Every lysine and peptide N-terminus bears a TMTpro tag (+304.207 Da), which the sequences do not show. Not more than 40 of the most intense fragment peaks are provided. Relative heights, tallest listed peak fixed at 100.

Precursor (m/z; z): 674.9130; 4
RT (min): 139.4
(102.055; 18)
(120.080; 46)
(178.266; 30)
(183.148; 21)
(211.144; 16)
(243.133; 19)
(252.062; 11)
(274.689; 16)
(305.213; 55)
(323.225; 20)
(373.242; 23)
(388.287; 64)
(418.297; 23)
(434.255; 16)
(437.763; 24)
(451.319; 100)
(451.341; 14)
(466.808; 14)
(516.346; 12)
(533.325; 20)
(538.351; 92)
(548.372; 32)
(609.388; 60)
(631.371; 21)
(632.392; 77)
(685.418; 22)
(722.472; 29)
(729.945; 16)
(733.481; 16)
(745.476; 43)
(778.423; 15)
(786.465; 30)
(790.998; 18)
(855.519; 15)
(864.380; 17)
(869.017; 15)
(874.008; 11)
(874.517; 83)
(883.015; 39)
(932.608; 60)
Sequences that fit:
- EVVIEIEDTKPLLASK (prob. 0.99)
Mods: only the fixed ones
Chemical formula: C104[13C]21H213N21[15N]6O36
Mass error: +1.3 ppm
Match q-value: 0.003
Matched peaks: Imm-E (102.06); PL-CO internal (183.15); PL internal (211.14); IE internal (243.13); whole tag (305.21); b1 (434.26); y1 (451.32); y6++ (466.81); b2 (533.33); y2 (538.35); y3 (609.39); b3 (632.39); y4 (722.47); y8++ (733.48); b4 (745.48); EDTK internal (778.42); y9++ (791.00); y10++ (855.52); b10-H2O++ (874.01); b5 (874.52); b10++ (883.02); y6 (932.61)

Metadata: Sample conditions: fraction: 1. Cleavage enzyme: trypsin. For these spectra the fragmentation method was HCD.